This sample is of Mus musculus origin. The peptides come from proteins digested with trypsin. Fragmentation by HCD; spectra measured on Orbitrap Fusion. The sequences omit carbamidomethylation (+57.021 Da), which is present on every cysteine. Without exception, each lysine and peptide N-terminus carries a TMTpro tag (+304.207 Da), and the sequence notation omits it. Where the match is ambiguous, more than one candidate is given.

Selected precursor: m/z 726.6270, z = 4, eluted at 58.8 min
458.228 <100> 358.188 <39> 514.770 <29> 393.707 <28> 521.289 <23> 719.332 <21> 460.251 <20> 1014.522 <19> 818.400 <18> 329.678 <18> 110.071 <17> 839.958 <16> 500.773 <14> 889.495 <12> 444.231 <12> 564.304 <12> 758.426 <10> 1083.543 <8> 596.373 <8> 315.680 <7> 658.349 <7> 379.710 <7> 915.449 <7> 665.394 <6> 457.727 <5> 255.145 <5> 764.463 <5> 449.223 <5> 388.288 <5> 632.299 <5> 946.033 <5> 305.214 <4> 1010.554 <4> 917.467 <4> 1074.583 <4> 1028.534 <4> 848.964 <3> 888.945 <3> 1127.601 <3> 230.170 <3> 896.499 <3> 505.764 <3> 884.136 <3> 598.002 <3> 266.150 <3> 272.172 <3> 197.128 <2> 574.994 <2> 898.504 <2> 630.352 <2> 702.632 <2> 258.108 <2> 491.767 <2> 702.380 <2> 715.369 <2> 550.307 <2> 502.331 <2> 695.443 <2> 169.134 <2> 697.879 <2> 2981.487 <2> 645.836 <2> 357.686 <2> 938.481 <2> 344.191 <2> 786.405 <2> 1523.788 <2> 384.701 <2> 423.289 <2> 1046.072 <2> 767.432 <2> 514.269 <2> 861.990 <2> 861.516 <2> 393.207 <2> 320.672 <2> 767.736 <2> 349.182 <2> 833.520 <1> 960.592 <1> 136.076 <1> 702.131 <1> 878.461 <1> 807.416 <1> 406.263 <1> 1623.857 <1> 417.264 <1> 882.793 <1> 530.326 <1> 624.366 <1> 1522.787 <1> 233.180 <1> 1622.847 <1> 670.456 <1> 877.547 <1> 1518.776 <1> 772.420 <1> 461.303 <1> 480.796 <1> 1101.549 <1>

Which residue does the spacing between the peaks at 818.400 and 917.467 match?
A residue mass of 99.068, that of valine (V), matches the observed gap of 99.067.

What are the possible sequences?
TDHGAEIVYKS(ph)PVVSGDTSPR
Assignment confidence: confident, 99%

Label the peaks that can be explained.
272.172  y2
460.251  y4
632.299  y6
719.332  y7
818.400  y8
917.467  y9
1014.522  y10
807.416  y12^2+
888.945  y13^2+
938.481  y14^2+
406.263  b1
521.289  b2
658.349  b3
329.678  b3^2+
715.369  b4
358.188  b4^2+
786.405  b5
393.707  b5^2+
915.449  b6
458.228  b6^2+
1028.534  b7
514.770  b7^2+
1127.601  b8
564.304  b8^2+
645.836  b9^2+
861.990  b10^2+
574.994  b10^3+
255.145  y2-NH3
1083.543  y11-H3PO4
758.426  y12-H3PO4^2+
839.958  y13-H3PO4^2+
889.495  y14-H3PO4^2+
946.033  y15-H3PO4^2+
1010.554  y16-H3PO4^2+
1046.072  y17-H3PO4^2+
1074.583  y18-H3PO4^2+
320.672  b3-H2O^2+
349.182  b4-H2O^2+
384.701  b5-H2O^2+
449.223  b6-H2O^2+
505.764  b7-H2O^2+
896.499  b11-H3PO4^2+
630.352  a3
702.131  prec-H3PO4^4+
169.134  internal-PV-CO
197.128  internal-PV
258.108  internal-GAE
596.373  internal-YK
695.443  internal-VYK
110.071  immonium H
136.076  immonium Y
305.214  whole tag
702.380  prec-H3PO4^4+ iso1
702.632  prec-H3PO4^4+ iso2

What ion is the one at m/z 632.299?
The ion observed at m/z 632.299 is y6. It represents the last 6 residues (GDTSPR), charge 1+.

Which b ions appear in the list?
b1, b2, b3, b4, b5, b6, b7, b8, b9 and b10.

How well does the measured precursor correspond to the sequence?
m/z calculated: 726.6254. Resulting error: +2.3 ppm.

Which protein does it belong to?
Microtubule-associated protein tau (Mapt, P10637), residues 678 to 698.